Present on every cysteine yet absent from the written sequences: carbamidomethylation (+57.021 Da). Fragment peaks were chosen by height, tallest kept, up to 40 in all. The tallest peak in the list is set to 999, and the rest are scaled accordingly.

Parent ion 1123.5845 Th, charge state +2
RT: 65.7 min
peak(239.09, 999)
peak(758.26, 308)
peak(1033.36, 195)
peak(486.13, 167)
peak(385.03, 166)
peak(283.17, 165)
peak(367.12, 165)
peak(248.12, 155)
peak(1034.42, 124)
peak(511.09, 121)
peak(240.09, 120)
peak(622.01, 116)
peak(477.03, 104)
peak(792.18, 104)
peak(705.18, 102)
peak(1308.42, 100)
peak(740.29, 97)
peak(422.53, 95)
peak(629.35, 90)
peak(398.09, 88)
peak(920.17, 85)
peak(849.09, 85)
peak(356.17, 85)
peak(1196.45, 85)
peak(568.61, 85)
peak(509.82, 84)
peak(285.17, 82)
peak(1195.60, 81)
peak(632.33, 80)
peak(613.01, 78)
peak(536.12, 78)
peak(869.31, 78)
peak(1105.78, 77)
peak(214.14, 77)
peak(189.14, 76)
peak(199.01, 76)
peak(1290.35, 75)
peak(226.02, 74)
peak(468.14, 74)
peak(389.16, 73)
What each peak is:
| m/z | ion |
|---|---|
| 248.12 | y2 |
| 367.12 | y3-H2O |
| 385.03 | y3 |
| 468.14 | y4-H2O |
| 486.13 | y4 |
| 509.82 | b5 |
| 792.18 | b8-H2O |
| 869.31 | y8 |
| 920.17 | b9-H2O |
| 1033.36 | b10-H2O |
| 1034.42 | b10-H2O isotope |
| 1195.60 | y11 |
| 1308.42 | y12 |
Likeliest peptide: SDGYSEGNKIVNINGLVTHTK - highly likely
Modifications: none
Theoretical neutral mass: 2245.1339 Da
Backbone bonds with an ion: 7 of 20
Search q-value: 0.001
From protein: Uncharacterized protein ORF78 (ORF78, F1D1A0)
Position in protein: 42-62

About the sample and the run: Organisms in this study: Vibrio cholerae O1 biovar El Tor str. N16961 and Vibrio phage ICP1_2006_E. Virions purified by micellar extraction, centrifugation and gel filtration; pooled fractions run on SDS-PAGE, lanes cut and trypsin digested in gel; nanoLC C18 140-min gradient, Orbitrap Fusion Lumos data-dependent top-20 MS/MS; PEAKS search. Conditions of this sample: strain: ICP1_2006_Dha_E deltaCRISPR deltacas2-3; material: purified ICP1 virions; genotype: PLE-negative host; treatment: infection with ICP1_2006_Dha_E deltaCRISPR deltacas2-3 at MOI 2.5. Protein digestion was performed with trypsin. Measured on Orbitrap Fusion Lumos (HCD). MS2 resolution: low (0.5 m/z tolerance).